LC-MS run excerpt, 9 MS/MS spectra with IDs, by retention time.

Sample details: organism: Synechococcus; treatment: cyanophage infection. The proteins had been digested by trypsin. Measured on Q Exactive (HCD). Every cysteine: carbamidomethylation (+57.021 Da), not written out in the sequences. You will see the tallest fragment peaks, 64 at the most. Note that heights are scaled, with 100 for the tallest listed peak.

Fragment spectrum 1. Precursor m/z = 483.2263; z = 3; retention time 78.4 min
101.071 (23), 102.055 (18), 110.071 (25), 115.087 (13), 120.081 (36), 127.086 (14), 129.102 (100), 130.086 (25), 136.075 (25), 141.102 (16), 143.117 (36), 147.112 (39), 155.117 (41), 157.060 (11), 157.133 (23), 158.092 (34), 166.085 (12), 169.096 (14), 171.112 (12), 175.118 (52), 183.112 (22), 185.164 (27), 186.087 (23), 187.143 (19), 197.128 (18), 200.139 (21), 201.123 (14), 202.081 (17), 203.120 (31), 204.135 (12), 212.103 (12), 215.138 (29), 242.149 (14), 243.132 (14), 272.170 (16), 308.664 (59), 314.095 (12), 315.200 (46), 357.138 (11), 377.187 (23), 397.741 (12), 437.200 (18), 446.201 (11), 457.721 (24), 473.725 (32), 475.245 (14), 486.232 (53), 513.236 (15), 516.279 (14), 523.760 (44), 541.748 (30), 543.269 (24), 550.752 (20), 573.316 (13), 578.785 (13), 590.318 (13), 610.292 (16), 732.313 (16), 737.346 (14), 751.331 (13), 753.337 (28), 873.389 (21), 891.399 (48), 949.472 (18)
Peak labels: 102.055: imm. E, 120.081: imm. F, 129.102: y1-H2O, 130.086: y1-NH3, 147.112: y1, 200.139: y2-H2O, 201.123: y2-NH3, 202.081: b2, 314.095: b3-NH3, 315.200: y3, 523.760: y9++
Top hit: SNEAPFKEDDPAK
Probability correct: 90%
Precursor mass error: -3.9 ppm; Cleavages seen: 4 of 12; Observed mass: 1446.657 Da

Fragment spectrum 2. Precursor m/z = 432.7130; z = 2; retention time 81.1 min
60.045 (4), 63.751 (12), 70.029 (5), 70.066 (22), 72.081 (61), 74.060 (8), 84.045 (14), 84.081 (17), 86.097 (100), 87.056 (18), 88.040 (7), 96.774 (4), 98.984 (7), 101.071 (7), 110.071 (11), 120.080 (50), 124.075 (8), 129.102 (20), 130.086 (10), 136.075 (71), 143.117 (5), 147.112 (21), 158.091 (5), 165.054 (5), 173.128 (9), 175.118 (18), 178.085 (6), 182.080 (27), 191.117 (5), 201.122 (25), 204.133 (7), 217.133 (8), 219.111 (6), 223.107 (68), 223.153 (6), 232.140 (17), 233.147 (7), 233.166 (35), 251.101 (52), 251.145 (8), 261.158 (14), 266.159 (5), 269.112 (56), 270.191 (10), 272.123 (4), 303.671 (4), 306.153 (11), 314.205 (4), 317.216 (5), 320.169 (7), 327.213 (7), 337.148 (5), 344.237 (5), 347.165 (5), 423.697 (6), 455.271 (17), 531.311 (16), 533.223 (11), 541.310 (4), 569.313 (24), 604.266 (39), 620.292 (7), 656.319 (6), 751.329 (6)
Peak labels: 86.097: imm. L/I, 88.040: imm. D, 120.080: imm. F, 158.091: y1-NH3, 175.118: y1, 232.140: y2, 233.166: a2, 261.158: b2, 347.165: y3, 533.223: y5, 604.266: y6, 751.329: y7
Top hit: LFAADDGR
Probability correct: 99%
Precursor mass error: -2.6 ppm; Cleavages seen: 6 of 7; Observed mass: 863.411 Da

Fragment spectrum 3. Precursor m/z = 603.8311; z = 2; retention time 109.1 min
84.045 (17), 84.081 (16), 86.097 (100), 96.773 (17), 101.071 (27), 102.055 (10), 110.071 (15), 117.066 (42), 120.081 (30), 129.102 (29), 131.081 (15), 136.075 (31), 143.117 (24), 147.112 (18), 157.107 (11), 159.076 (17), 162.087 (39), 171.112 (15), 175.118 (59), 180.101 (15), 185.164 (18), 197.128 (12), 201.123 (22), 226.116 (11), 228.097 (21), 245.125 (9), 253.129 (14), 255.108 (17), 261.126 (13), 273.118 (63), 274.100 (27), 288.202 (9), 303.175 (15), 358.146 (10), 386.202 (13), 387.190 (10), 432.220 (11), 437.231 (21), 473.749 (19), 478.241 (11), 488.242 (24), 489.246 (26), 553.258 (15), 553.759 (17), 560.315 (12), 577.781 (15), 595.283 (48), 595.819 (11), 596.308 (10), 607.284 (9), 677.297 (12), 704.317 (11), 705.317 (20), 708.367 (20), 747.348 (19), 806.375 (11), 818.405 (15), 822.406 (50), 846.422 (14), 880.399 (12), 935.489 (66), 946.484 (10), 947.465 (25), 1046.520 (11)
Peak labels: 84.045: imm. E-H2O, 86.097: imm. L/I, 101.071: imm. Q, 102.055: imm. E, 136.075: imm. Y, 157.107: y1-H2O, 175.118: y1, 288.202: y2, 607.284: b5, 806.375: b7
Top hit: RYESAAQLLR
Probability correct: 90%
Precursor mass error: -3.3 ppm; Cleavages seen: 4 of 9; Observed mass: 1205.648 Da

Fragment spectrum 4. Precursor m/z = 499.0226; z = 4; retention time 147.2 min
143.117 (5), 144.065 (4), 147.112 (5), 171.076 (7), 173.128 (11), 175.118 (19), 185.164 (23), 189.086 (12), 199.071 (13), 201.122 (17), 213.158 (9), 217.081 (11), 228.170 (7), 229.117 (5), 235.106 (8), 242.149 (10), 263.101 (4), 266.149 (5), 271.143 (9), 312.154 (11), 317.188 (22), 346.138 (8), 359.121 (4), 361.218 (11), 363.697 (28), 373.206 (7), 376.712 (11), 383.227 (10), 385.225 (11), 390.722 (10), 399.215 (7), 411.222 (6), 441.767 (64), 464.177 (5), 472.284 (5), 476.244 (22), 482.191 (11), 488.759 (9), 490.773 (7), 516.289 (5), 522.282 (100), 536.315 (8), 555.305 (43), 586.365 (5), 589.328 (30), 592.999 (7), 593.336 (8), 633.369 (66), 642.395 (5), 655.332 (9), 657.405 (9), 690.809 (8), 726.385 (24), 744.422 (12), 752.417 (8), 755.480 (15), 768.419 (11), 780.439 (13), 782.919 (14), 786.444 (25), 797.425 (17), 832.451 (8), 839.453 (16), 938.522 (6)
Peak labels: 173.128: int. SL-CO, 175.118: y1, 185.164: int. LV-CO, 189.086: a2, 199.071: b2-H2O, 201.122: int. SL, 213.158: int. LV, 217.081: b2, 229.117: int. LD, 242.149: int. VAA, 312.154: b3-H2O, 361.218: y3, 363.697: y6++, 399.215: y7++, 411.222: b4-H2O, 476.244: y4, 522.282: y14+++, 555.305: y15+++, 589.328: y5, 592.999: y16+++, 593.336: y16+++ 13C, 726.385: y6, 782.919: y14++, 797.425: y7, 832.451: y15++
Top hit: ESLVAARPQMIAHLDSVR
Probability correct: 99%
Precursor mass error: +1.9 ppm; Cleavages seen: 9 of 17; Observed mass: 1992.061 Da

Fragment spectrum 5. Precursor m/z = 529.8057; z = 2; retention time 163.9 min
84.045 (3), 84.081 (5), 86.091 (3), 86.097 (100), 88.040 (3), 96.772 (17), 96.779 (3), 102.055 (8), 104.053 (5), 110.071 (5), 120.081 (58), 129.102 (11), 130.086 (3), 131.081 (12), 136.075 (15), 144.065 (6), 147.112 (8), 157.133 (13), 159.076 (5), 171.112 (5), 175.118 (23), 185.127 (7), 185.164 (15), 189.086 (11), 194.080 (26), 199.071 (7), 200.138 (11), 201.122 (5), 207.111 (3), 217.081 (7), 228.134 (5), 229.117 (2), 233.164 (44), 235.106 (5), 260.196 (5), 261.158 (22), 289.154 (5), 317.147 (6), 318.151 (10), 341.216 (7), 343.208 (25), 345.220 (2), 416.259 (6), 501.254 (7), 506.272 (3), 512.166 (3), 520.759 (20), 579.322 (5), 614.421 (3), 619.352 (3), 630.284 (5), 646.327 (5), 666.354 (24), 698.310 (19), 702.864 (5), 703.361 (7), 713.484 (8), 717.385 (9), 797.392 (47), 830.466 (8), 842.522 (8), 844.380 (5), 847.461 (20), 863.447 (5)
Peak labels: 84.045: imm. E-H2O, 84.081: imm. K-NH3, 86.097: imm. L/I, 88.040: a1, 102.055: imm. E, 129.102: y1-H2O, 130.086: y1-NH3, 147.112: y1, 189.086: a2, 199.071: b2-H2O, 217.081: b2, 260.196: y2, 341.216: int. VQL, 614.421: y5, 713.484: y6, 842.522: y7
Top hit: DTEVQLLLK
Probability correct: 98%
Precursor mass error: -4.8 ppm; Cleavages seen: 5 of 8; Observed mass: 1057.597 Da

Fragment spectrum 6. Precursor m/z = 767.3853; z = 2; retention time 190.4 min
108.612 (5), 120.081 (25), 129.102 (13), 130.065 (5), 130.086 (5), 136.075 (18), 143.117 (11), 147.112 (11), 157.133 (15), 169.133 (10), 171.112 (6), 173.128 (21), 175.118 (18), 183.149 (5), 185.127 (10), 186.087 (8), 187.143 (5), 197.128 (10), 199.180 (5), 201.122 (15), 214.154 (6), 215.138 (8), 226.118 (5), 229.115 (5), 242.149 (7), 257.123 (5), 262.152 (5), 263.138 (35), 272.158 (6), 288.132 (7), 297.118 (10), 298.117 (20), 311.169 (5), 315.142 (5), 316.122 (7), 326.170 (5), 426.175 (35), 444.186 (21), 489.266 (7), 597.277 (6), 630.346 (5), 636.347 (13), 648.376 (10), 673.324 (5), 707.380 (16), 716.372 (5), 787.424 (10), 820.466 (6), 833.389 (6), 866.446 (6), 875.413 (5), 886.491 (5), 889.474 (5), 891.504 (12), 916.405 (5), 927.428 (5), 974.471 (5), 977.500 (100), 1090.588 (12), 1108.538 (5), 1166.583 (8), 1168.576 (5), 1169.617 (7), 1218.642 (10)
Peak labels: 136.075: imm. Y, 175.118: y1, 262.152: y2, 288.132: a2, 298.117: b2-H2O, 311.169: int. PVN, 426.175: b3-H2O, 444.186: b3, 977.500: y8, 1090.588: y9, 1218.642: y10
Top hit: EWQIPVNIYESR
Probability correct: 90%
Precursor mass error: -4.1 ppm; Cleavages seen: 5 of 11; Observed mass: 1532.756 Da

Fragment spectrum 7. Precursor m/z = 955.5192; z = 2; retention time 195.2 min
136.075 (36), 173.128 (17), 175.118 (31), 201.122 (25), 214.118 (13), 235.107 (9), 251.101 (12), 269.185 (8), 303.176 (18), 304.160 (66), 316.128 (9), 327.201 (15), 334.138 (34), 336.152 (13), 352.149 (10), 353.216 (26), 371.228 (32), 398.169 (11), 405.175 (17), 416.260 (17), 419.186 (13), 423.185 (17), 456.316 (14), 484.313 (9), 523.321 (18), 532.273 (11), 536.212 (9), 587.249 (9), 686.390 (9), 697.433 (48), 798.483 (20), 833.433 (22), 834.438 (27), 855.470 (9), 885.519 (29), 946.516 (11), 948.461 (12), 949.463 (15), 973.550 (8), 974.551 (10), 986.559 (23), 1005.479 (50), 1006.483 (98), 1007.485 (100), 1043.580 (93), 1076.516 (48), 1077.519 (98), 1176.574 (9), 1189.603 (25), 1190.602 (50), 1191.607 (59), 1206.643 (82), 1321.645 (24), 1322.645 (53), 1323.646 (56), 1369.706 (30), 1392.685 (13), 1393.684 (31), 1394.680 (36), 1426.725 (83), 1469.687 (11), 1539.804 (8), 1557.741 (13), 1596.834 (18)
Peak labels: 136.075: imm. Y, 173.128: a2, 175.118: y1, 201.122: b2, 303.176: y2, 353.216: b4-H2O, 371.228: b4, 416.260: y3, 456.316: a5, 484.313: b5, 523.321: b6-H2O, 686.390: b7-H2O, 697.433: y6, 798.483: y7, 885.519: y8, 946.516: prec-H2O++, 986.559: y9, 1043.580: y10, 1206.643: y11, 1369.706: y12, 1426.725: y13, 1539.804: y14, 1596.834: y15
Top hit: SLIGLGYYGTSTPALIQR
Probability correct: 99%
Precursor mass error: -3.7 ppm; Cleavages seen: 14 of 17; Observed mass: 1909.024 Da

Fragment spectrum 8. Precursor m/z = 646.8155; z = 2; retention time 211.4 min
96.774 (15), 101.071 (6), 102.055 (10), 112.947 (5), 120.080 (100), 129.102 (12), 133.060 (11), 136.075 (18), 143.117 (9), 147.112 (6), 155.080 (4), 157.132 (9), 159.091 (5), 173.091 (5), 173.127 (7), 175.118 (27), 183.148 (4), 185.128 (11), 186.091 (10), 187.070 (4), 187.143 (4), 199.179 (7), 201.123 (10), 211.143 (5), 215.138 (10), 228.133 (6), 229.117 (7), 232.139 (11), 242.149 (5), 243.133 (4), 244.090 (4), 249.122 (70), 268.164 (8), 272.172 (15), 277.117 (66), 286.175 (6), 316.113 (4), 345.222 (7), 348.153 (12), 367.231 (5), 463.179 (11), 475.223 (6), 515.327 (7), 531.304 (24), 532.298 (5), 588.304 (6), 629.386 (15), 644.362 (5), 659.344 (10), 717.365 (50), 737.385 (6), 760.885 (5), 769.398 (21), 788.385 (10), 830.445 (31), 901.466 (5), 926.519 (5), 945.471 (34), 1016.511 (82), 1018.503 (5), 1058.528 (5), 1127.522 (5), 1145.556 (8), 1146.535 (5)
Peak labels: 102.055: imm. E, 120.080: imm. F, 157.132: int. LA-CO, 159.091: imm. W, 175.118: y1, 185.128: int. LA, 187.070: int. AD, 201.123: int. DL-CO, 229.117: int. DL, 232.139: y2, 249.122: a2, 277.117: b2, 316.113: int. EAD, 345.222: y3, 348.153: b3, 463.179: b4, 531.304: y4, 717.365: y6, 830.445: y7, 945.471: y8, 1016.511: y9, 1145.556: y10
Top hit: FEADLADWLGR
Probability correct: 99%
Precursor mass error: -2.5 ppm; Cleavages seen: 9 of 10; Observed mass: 1291.616 Da

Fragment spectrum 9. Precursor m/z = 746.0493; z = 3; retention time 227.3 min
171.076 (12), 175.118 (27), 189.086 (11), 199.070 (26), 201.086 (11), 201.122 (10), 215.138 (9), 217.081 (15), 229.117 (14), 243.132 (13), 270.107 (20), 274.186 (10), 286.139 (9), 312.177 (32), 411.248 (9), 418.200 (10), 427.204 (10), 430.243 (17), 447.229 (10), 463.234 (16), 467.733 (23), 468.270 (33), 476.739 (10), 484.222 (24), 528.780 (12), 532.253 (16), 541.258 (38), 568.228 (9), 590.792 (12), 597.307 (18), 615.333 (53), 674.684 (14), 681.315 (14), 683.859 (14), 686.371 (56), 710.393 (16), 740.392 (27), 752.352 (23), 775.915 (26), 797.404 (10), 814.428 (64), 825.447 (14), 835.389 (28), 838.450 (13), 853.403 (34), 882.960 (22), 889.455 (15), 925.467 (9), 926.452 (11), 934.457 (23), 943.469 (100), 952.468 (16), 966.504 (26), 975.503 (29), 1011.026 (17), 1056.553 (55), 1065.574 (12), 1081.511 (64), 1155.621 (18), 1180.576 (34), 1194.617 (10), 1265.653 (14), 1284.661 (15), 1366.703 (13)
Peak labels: 175.118: y1, 189.086: int. DT-CO, 199.070: int. DT-H2O, 201.122: int. TV, 215.138: int. TL, 217.081: int. DT, 229.117: int. VE, 243.132: int. IE, 274.186: y2, 411.248: y3, 418.200: b8-H2O++, 427.204: b8++, 463.234: y8-H2O++, 467.733: b9-H2O++, 468.270: y4, 476.739: b9++, 528.780: y9++, 532.253: b10-H2O++, 541.258: b10++, 568.228: b5, 590.792: b11++, 615.333: y5, 674.684: y18+++, 681.315: b6, 683.859: y12-NH3++, 686.371: y6, 752.352: b7, 797.404: y7-NH3, 814.428: y7, 835.389: b8-H2O, 853.403: b8, 925.467: y8-H2O, 926.452: y8-NH3, 934.457: b9-H2O, 943.469: y8, 952.468: b9, 1056.553: y9, 1081.511: b10, 1155.621: y10, 1180.576: b11, 1284.661: y11, 1366.703: y12-NH3
Top hit: VDHDTLATVEVIEQAFGHVR
Probability correct: 99%
Precursor mass error: -1.0 ppm; Cleavages seen: 16 of 19; Observed mass: 2235.126 Da